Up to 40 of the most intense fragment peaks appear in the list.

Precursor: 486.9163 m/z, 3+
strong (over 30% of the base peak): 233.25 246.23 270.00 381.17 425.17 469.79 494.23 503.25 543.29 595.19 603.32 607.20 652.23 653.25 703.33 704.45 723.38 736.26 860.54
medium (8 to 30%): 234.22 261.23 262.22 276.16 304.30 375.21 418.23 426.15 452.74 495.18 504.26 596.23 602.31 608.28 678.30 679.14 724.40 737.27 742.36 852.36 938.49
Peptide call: HQDLIEAGGLYSR
Assignment confidence: secure, 99%
PTMs: none
Formula: C63H99N19O21
Theoretical neutral mass: 1457.7263 Da
Precursor error: +0.5 ppm
Backbone bonds with an ion: 8 of 12
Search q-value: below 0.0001
Source protein: Uncharacterized ABC transporter ATP-binding protein YwjA (ywjA, P45861)
Species: Bacillus subtilis
Observed mass: 1457.727 Da
Stretches of unproven order: H1-D3, G9-L10, S12-R13
Assigned peaks: y2 at 262.22; b5(2+) at 304.30; b3 at 381.17; y3 at 425.17; y3 isotope at 426.15; b4 at 494.23; b4 isotope at 495.18; y5 at 595.19; b5 at 607.20; y6 at 652.23; y6 isotope at 653.25; y7 at 723.38; b6 at 736.26; b6 isotope at 737.27; y8 at 852.36

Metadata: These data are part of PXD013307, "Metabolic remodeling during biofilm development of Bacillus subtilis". This one is from Bacillus subtilis subsp. subtilis NCIB 3610 = ATCC 6051 = DSM 10. Recorded for this sample: strain: NCIB 3610; material: pellicle biofilm cells; time: 28 h. The peptides come from proteins digested with trypsin. The fragmentation method was HCD. Low-resolution MS/MS; allow 0.5 m/z on fragment masses.